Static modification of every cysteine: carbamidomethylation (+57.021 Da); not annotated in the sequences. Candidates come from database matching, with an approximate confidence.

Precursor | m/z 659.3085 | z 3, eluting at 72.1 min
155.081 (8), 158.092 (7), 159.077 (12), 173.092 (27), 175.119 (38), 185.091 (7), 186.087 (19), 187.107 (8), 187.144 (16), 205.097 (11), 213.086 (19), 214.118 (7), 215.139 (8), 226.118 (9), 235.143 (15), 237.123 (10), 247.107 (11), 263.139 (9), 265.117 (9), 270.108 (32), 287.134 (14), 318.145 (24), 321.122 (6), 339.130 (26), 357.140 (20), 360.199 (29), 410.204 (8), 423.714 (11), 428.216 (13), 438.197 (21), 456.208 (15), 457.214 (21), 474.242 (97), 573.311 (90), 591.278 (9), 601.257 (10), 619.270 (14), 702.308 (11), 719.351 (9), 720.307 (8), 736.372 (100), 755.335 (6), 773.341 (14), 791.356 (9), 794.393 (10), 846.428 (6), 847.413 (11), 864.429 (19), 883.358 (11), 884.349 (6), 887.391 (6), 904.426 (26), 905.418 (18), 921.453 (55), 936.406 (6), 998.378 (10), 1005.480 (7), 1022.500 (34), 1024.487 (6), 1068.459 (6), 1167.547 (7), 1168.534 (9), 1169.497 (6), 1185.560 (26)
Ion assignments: 175.119 [y1+], 360.199 [y3+], 474.242 [y4+], 573.311 [y5+], 736.372 [y6+], 864.429 [y7+], 921.453 [y8+], 1022.500 [y9+], 1185.560 [y10+], 173.092 [b2+], 791.356 [b8+], 158.092 [y1-NH3+], 457.214 [y4-NH3+], 719.351 [y6-NH3+], 847.413 [y7-NH3+], 904.426 [y8-NH3+], 1005.480 [y9-NH3+], 1167.547 [y10-H2O+], 1168.534 [y10-NH3+], 155.081 [b2-H2O+], 318.145 [b3-H2O+], 773.341 [b8-H2O+], 936.406 [b9-H2O+], 159.077 [internal TG], 185.091 [internal PD-CO], 186.087 [internal GQ], 187.107 [internal SV], 213.086 [internal PD], 214.118 [internal VN], 235.143 [internal VY-CO], 237.123 [internal TY-CO], 247.107 [internal TY-H2O], 263.139 [internal VY], 265.117 [internal TY], 270.108 [internal PDG], 287.134 [internal TGQ], 357.140 [internal PDGS], 456.208 [internal PDGSV], 619.270 [internal PDGSVY]
Ranked matches:
#1 ATYPDGSVYTGQYVNGQR: secure, 99%
PTMs: none; Precursor error: -1.8 ppm; Matched intensity: 77%; Backbone bonds with an ion: 10 of 17; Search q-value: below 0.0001; From protein: MORN repeat protein (SPO0425, Q5LWB7); Residues: 375-392

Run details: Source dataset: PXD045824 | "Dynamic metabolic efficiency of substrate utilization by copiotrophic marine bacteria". Species in the dataset: Alteromonas macleodii and Ruegeria pomeroyi DSS-3. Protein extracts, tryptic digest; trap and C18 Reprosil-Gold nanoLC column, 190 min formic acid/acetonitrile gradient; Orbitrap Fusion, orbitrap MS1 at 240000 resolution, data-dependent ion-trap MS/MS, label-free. The sample: strain: DSS-3; material: cells; medium: acetate. Digested with trypsin. Source instrument: Orbitrap Fusion.